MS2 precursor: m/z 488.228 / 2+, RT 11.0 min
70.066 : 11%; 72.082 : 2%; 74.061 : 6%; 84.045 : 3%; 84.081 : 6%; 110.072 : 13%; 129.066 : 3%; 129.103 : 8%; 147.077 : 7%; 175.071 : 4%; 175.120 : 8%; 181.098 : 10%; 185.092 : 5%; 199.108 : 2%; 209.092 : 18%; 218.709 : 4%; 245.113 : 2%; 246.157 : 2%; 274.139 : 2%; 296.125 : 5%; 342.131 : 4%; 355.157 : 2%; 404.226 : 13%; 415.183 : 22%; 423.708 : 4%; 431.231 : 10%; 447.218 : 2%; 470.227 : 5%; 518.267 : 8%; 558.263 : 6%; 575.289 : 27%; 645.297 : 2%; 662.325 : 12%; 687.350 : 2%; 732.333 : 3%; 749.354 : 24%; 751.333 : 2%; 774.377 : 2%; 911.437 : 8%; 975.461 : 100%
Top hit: EPSSGNGTAR (confident)
Modified residues: none
Chemical formula: C37H62N14O17
Calculated mass: 974.4417 Da
Cleavages seen: 8 of 9
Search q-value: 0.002
Precursor neutral mass: 974.441 Da
Peak annotations:
70.066  imm(P)
74.061  imm(T)
84.045  imm(E-H2O)
175.120  y1
199.108  a2
209.092  b2-H2O
246.157  y2
296.125  b3-H2O
404.226  y4
423.708  y9²⁺
518.267  y5
558.263  y6-NH3
575.289  y6
645.297  y7-NH3
662.325  y7
732.333  y8-NH3
749.354  y8

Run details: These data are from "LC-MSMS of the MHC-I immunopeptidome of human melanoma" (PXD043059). This sample is of Homo sapiens origin. Sample conditions: extract: MHC class I immunoprecipitated peptides. Take into account that no protease digestion was applied to these peptides. MS/MS acquired on orbitrap.